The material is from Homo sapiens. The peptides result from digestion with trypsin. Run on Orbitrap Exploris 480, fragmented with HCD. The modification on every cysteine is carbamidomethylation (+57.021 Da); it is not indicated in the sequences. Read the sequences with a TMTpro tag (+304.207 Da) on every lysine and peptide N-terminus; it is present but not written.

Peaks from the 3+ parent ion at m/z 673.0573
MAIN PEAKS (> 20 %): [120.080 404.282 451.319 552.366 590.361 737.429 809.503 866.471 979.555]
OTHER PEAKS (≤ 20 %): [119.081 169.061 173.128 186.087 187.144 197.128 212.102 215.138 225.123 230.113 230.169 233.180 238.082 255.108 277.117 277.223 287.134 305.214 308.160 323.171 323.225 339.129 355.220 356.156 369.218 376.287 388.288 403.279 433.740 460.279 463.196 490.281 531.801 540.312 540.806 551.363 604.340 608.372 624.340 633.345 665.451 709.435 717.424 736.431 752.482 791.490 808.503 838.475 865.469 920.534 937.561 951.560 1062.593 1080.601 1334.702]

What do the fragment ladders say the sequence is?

Given a precursor m/z of 673.0573 and a charge of 3+, the neutral mass equals 2016.150 Da.

From a start of water plus a proton (19.018), the y ions read from the C-terminal end:
y1 451.319: +432.301 = K(+304.21)
y2 552.366: +101.047 = T
y3 665.451: +113.085 = L/I
y4 752.482: +87.031 = S
y5 809.503: +57.021 = G
y6 937.561: +128.058 = Q
The last y ion falls 1079.60 short of MH+, which corresponds to a gap that this step does not resolve

Beginning at a proton (1.007), read the b ions from the N-terminus:
b1 404.282: +403.275 = V with the terminal +304.21
b2 590.361: +186.079 = W
b3 737.429: +147.068 = F
b4 866.471: +129.042 = E
b5 979.555: +113.084 = L/I
b6 1080.601: +101.046 = T

VWFELTQGSITK matches; calculated mass 2016.154 Da. Telling L from I takes more than these masses.

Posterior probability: 99%
Assigned peaks: {"866.47": "b4", "552.37": "y2", "737.43": "b3", "451.32": "y1", "590.36": "b2", "979.56": "b5", "404.28": "b1", "809.50": "y5", "120.08": "imm F", "665.45": "y3", "752.48": "y4", "1080.60": "b6", "230.11": "TQ internal", "1062.59": "b6-H2O", "838.48": "a4", "305.21": "cleaved tag", "197.13": "LT-H2O internal", "215.14": "LT internal", "376.29": "a1", "709.44": "a3", "277.12": "FE internal", "186.09": "QG internal", "791.49": "y5-H2O", "937.56": "y6", "920.53": "y6-NH3", "951.56": "a5", "1334.70": "b9-H2O", "463.20": "WFE internal", "287.13": "TQG internal", "187.14": "LT-CO internal", "460.28": "y6-H2O²⁺", "212.10": "TQ-H2O internal"}